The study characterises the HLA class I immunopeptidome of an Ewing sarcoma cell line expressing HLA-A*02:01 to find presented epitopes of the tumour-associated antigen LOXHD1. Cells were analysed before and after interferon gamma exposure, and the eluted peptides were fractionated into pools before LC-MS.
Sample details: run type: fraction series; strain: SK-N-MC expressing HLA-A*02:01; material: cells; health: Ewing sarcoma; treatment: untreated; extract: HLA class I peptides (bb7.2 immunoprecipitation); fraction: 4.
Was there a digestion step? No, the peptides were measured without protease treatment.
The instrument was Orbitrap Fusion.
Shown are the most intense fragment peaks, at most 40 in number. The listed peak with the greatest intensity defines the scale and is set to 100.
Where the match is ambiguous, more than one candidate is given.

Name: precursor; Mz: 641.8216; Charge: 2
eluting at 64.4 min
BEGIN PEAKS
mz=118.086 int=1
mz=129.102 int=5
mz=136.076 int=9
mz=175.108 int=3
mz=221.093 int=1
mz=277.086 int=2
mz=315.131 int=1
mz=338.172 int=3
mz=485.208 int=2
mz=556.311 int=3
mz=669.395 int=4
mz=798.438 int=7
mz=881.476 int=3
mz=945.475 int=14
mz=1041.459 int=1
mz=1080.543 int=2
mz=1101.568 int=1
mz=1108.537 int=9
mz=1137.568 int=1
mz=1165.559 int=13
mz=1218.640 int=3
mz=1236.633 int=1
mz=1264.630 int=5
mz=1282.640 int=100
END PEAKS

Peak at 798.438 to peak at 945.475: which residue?
A gap of 147.037 fits methionine (M) with oxidation, residue mass 147.035.

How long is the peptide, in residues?
Its length is 11 residues.

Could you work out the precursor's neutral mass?
The expression (m/z − 1.00728) × 2 evaluates to 1281.629 Da.

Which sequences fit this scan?
KIAQDLEM[+15.9949]YGV
Confidence in the match: 99%

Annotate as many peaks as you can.
y1 at 118.09; Imm-Y at 136.08; y2 at 175.11; AQD internal at 315.13; y3 at 338.17; y4 at 485.21; b5 at 556.31; b6 at 669.40; b7 at 798.44; b8-CH4SO at 881.48; b8 at 945.48; y9 at 1041.46; a9 at 1080.54; b10-CH4SO at 1101.57; b9 at 1108.54; a10 at 1137.57; b10 at 1165.56; parent at 1282.64

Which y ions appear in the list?
y1, y2, y3, y4 and y9.